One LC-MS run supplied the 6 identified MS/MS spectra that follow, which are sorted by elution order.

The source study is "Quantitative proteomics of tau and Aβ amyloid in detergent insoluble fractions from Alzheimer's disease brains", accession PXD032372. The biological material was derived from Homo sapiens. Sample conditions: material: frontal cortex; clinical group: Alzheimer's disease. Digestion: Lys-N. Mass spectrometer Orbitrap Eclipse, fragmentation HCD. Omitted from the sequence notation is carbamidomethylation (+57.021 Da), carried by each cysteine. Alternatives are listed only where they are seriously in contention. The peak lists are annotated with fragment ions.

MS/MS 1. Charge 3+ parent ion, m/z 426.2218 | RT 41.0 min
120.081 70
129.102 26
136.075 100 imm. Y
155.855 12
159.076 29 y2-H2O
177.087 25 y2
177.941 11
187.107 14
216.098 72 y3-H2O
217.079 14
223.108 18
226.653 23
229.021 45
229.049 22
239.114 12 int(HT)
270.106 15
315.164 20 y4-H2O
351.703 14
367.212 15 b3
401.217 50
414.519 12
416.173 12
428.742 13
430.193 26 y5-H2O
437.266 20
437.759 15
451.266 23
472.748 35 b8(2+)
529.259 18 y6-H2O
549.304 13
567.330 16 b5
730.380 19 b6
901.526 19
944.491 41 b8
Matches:
1. KHTLSYVDVGTG, 0.90
Modified residues: none
Order taken from the database: K1-T3, L4-S5, V7-D8, V9-G10, T11-G12

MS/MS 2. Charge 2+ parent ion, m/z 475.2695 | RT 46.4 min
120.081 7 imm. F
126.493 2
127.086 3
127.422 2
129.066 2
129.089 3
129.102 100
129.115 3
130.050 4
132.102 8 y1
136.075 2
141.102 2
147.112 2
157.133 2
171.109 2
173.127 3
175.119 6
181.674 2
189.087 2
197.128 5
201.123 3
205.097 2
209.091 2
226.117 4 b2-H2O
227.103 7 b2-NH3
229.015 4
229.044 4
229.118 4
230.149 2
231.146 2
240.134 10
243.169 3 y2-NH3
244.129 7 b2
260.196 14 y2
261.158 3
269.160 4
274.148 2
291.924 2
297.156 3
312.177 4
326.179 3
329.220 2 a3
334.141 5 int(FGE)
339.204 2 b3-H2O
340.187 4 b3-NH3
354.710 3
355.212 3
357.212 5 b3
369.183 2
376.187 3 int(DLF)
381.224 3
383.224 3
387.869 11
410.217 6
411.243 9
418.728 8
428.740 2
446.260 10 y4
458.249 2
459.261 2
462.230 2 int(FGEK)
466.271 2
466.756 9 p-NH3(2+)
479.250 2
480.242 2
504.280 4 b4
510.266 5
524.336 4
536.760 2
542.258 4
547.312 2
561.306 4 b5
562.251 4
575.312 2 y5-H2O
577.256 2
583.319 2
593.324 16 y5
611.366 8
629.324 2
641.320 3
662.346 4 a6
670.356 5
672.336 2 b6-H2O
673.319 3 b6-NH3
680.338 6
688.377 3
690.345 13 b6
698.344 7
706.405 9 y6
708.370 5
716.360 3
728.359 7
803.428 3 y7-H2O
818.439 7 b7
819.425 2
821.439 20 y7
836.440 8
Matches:
1. KDLFGEKI, 0.99
Modified residues: none
Order taken from the database: none

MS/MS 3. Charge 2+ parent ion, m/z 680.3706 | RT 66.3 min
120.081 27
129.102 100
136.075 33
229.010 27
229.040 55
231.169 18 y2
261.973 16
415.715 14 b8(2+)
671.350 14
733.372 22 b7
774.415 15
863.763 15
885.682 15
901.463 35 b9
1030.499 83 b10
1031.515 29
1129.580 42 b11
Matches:
1. KTISTSDPAEVLV, 0.90
Modified residues: none
Order taken from the database: K1-D7, L12-V13

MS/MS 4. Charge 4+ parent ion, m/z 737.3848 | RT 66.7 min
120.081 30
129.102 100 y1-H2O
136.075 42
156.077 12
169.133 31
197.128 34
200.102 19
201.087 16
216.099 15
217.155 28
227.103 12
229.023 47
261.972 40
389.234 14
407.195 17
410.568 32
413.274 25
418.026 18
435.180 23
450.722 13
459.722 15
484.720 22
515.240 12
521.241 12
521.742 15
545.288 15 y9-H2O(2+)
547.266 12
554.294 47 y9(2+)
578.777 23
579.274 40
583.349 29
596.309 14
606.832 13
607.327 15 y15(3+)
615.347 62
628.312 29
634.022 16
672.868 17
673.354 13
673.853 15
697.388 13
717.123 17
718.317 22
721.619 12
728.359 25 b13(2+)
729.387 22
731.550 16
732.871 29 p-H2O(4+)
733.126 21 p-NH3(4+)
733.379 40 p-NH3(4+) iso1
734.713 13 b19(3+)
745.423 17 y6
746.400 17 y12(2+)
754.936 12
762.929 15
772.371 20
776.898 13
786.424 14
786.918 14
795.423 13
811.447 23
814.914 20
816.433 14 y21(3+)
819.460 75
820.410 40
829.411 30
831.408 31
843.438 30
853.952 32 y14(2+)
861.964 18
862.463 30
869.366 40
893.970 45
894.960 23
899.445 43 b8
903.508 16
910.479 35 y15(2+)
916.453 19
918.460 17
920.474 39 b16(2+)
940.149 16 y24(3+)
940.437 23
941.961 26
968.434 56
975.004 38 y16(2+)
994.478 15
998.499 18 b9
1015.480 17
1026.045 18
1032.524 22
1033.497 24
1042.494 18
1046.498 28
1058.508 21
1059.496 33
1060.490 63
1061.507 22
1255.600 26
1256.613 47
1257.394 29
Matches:
1. KEIEQEAAVELSQLRDPQHDLDRVK, 0.90
Modified residues: none
Order taken from the database: E2-E4, Q5-A8, S12-Q13, L14-D16, P17-H19, D20-K25

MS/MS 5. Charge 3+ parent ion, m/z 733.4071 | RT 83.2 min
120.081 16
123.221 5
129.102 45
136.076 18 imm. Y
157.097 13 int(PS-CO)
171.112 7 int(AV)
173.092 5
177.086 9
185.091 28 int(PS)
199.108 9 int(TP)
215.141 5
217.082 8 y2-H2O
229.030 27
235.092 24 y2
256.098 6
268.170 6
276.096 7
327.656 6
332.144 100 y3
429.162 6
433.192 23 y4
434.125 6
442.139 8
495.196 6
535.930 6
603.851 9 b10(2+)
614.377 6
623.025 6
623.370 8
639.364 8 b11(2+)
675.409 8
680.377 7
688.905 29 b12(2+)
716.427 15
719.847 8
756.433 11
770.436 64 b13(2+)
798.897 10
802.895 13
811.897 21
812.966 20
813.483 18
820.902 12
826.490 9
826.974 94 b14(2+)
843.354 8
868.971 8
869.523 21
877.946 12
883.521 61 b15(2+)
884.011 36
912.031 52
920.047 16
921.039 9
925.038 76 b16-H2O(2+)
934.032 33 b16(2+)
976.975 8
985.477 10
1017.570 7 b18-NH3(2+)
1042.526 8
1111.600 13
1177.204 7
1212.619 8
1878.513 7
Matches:
1. KRREPLPSLEAVYLITPSE, 0.90
Modified residues: none
Order taken from the database: K1-E10, S18-E19

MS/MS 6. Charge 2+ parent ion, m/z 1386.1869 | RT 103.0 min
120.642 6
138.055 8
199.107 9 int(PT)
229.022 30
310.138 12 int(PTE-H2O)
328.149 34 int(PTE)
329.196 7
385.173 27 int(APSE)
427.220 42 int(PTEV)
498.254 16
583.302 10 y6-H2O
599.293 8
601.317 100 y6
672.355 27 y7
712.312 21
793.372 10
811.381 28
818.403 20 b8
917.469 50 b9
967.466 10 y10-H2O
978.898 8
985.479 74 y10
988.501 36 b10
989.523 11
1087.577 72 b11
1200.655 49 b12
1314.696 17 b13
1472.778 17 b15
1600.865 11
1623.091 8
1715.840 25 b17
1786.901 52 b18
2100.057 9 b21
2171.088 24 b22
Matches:
1. KGDGPYSLVAVINSAQDAPSEAPTEVGV, 0.90
Modified residues: none
Order taken from the database: K1-L8, S14-A15, Q16-D17, P19-E21, P23-V28